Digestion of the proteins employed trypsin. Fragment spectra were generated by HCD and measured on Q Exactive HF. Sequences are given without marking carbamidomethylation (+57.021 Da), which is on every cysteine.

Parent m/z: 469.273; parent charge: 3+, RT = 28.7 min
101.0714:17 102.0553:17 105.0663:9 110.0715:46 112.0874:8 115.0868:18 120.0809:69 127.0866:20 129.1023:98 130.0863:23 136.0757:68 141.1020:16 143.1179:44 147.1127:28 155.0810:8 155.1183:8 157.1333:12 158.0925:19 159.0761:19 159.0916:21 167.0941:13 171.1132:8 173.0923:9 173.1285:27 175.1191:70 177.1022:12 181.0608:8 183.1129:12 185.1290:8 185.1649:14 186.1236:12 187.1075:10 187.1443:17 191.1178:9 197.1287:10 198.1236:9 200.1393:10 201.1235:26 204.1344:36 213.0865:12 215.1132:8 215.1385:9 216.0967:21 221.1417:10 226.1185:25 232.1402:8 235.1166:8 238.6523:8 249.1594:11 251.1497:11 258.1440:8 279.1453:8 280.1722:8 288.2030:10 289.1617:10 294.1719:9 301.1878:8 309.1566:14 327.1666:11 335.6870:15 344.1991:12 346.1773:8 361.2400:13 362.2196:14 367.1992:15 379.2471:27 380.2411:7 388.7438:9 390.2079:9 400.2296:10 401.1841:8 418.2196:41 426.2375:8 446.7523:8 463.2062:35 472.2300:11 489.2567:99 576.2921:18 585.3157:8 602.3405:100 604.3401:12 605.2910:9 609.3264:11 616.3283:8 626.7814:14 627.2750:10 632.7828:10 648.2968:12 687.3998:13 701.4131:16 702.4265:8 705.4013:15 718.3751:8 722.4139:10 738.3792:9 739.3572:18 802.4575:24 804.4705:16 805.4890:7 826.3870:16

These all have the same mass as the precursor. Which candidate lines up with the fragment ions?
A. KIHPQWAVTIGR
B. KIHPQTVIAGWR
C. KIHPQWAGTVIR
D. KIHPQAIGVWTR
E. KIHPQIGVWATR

It's B: KIHPQTVIAGWR. b and y ions matched in the spectrum: 5 for A, 10 for B, 5 for C, 4 for D and 4 for E.

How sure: 0.99
What each peak is:
101.0714 → immonium Q
110.0715 → immonium H
112.0874 → immonium R-NH3
158.0925 → y1-NH3
159.0916 → immonium W
175.1191 → y1
238.6523 → b4(2+)
294.1719 → b5-NH3(2+)
309.1566 → int(PQT-H2O)
327.1666 → int(PQT)
344.1991 → b6-H2O(2+)
362.2196 → b3-NH3
379.2471 → b3
418.2196 → y3
426.2375 → int(PQTV)
472.2300 → y4-NH3
489.2567 → y4
585.3157 → y5-NH3
602.3405 → y5
687.3998 → b6-H2O
701.4131 → y6
705.4013 → b6
802.4575 → y7
804.4705 → b7